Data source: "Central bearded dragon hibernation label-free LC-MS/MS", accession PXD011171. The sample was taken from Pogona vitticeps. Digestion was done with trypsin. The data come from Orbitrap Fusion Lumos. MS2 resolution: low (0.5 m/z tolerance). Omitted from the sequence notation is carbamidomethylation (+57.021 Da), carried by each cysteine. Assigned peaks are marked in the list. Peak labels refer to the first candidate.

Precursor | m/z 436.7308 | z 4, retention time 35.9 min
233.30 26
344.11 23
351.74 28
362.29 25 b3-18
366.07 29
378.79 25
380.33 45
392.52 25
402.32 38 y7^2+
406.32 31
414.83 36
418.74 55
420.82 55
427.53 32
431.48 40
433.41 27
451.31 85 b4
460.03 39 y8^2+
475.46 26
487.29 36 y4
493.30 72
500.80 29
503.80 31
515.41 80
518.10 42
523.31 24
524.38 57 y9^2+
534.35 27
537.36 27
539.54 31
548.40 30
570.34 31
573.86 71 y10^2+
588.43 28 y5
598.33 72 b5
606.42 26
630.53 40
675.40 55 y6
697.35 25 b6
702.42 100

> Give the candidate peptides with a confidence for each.
HIEAFVEDKSTPRSK - 0.99

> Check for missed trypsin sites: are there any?
2 altogether: after K9 and R13.

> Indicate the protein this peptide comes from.
Angiotensinogen (AGT, A0ABM5FWP4), residues 221 to 235.

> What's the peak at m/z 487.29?
The peak at m/z 487.29 is the ion y4, which here means the last 4 residues (PRSK), charge 1+.